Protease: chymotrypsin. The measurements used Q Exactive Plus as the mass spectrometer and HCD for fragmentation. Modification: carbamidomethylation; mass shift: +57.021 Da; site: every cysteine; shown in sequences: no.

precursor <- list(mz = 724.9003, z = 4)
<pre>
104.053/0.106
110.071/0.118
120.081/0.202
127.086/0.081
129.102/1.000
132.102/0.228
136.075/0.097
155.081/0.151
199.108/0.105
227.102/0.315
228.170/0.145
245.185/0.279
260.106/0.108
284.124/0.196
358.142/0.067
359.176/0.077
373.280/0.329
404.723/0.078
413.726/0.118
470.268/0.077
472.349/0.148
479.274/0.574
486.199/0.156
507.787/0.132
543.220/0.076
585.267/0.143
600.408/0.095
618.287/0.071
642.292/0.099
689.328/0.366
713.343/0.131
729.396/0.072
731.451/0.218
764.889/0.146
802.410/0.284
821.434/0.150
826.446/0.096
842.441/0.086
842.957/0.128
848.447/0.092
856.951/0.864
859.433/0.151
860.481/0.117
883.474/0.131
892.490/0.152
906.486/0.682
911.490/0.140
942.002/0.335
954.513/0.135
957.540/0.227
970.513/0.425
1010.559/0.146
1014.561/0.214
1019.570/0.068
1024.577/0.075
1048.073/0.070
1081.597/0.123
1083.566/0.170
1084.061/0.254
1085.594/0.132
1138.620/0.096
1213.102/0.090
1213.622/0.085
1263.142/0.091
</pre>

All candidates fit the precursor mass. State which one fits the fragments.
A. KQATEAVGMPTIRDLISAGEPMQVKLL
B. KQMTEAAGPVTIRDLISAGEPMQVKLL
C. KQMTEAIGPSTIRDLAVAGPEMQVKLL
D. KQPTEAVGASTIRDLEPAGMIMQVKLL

The answer is C. b and y ion matches: 16 for A, 18 for B, 26 for C and 9 for D.

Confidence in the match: fairly confident
Peak labels: 856.951 is b16++, 906.486 is b17++, 479.274 is y8++, 970.513 is b19++, 689.328 is b6, 942.002 is b18++, 373.280 is y3, 227.102 is internal PE, 802.410 is b7, 245.185 is y2, 1084.061 is b21++ isotope, 132.102 is y1, 957.540 is y8, 731.451 is y6, 1014.561 is y9, 120.081 is b2-H2O++, 284.124 is internal GPE, 1083.566 is b21++, 486.199 is internal PEMQ, 859.433 is b8, 155.081 is internal GP, 821.434 is b15++, 472.349 is y4, 1010.559 is y19-H2O++, 764.889 is b14++, 228.170 is internal VK, 585.267 is internal PEMQV, 507.787 is y9++, 1085.594 is y10, 860.481 is y7, 260.106 is internal QM, 104.053 is imm. M, 199.108 is internal PE-CO, 600.408 is y5, 1213.102 is b23++, 127.086 is internal GP-CO, 470.268 is y8-H2O++, 359.176 is internal MQV, 618.287 is b5, 1048.073 is y20++, 1019.570 is y19++, 358.142 is internal PEM